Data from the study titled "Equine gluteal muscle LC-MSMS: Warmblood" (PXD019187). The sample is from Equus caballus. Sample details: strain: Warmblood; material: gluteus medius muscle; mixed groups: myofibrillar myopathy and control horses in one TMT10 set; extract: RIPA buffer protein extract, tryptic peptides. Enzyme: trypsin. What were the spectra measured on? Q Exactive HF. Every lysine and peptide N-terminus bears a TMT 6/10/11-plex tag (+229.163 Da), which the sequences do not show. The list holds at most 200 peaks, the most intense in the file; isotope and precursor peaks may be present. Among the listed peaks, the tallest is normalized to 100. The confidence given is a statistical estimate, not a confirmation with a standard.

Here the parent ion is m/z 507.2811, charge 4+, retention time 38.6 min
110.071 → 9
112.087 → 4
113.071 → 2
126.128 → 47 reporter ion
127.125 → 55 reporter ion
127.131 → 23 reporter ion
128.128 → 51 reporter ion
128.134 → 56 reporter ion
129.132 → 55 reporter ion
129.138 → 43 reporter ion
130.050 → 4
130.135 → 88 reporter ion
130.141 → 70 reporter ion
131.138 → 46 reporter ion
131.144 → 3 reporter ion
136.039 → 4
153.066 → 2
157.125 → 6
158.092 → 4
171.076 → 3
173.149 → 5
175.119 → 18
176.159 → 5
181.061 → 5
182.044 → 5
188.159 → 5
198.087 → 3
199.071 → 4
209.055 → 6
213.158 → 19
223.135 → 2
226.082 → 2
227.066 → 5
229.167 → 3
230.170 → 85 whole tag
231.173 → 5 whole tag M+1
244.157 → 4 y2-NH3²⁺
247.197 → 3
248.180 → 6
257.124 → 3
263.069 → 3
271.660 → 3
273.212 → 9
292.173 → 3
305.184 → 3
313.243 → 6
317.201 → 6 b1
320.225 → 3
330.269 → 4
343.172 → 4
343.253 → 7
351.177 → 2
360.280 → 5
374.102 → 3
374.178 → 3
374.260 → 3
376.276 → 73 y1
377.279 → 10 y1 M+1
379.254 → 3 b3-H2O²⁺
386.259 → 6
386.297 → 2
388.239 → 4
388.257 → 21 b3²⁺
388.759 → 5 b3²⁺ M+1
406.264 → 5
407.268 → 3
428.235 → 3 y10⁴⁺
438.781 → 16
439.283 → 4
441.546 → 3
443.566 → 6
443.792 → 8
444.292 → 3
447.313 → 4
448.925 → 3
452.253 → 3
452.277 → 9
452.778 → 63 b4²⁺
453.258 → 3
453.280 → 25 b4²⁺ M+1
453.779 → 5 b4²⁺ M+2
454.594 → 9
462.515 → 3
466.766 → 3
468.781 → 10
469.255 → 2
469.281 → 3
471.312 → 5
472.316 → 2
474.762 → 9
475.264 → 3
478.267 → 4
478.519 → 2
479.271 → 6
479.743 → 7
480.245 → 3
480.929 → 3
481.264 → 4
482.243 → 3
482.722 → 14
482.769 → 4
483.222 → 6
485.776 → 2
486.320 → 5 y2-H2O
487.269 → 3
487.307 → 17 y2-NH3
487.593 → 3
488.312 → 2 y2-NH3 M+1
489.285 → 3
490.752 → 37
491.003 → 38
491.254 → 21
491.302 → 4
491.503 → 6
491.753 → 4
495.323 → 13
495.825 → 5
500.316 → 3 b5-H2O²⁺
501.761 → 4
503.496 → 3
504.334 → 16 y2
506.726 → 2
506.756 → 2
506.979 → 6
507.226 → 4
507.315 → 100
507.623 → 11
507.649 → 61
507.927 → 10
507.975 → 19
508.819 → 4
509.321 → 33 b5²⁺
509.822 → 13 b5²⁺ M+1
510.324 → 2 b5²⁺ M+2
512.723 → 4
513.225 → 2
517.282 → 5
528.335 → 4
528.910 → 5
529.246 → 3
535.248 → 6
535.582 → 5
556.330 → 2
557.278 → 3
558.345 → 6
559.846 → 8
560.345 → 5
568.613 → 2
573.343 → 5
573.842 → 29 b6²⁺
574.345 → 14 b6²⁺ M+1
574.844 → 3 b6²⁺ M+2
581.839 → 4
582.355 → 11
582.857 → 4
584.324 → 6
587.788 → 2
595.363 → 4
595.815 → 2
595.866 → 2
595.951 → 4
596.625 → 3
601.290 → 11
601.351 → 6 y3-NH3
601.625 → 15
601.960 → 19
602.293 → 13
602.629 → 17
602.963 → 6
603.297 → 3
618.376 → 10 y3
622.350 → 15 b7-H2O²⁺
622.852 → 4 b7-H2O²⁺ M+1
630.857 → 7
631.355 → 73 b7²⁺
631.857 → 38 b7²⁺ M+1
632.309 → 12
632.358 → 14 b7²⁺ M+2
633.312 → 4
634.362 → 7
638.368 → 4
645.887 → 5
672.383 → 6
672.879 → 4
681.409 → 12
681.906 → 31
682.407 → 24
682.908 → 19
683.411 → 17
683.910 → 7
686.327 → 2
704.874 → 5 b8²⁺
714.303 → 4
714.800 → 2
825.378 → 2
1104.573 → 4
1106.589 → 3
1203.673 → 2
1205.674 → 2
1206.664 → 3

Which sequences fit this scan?
  STKELEDM(ox)NQK	0.99